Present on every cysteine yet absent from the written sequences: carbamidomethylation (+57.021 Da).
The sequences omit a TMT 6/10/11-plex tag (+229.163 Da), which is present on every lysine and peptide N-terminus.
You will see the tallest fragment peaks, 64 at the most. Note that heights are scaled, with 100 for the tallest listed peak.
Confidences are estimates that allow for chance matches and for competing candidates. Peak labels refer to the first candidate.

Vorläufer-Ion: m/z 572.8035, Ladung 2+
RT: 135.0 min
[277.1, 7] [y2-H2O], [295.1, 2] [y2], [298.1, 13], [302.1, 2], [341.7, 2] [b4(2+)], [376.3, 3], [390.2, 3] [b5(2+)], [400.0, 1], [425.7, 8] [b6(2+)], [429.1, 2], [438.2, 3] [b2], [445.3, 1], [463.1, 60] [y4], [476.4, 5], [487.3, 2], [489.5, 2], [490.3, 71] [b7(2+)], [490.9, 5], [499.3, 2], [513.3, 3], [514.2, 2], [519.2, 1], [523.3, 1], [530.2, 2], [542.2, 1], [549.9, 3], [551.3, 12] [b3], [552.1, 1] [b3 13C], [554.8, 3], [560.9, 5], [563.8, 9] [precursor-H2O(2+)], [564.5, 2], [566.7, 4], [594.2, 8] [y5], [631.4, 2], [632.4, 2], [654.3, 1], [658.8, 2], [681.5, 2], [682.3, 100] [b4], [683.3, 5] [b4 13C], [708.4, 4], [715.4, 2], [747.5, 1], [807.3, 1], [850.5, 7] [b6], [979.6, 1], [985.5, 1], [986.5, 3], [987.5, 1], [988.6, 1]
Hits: {"AHIMPAEF": 0.99}
Modified residues: only the fixed ones; Chemical formula: C50[13C]4H82N11[15N]O13S; Share of listed intensity explained: 77%; Bond coverage: 6 of 7; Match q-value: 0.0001; Neutral mass: 1143.592 Da; Peptide ends: one end was not made by the enzyme; Stretches of unproven order: A1-H2

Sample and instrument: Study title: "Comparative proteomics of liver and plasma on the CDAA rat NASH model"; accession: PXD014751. Species: Rattus norvegicus. Recorded for this sample: strain: Han Wistar (RjHan:WI); time: 12 weeks on diet; diet: CDAA and CSAA animals mixed in one TMT plex. For digestion, trypsin was used. Fragmentation by CID; spectra measured on Orbitrap Fusion Lumos. Expect fragment mass errors of up to 0.5 m/z.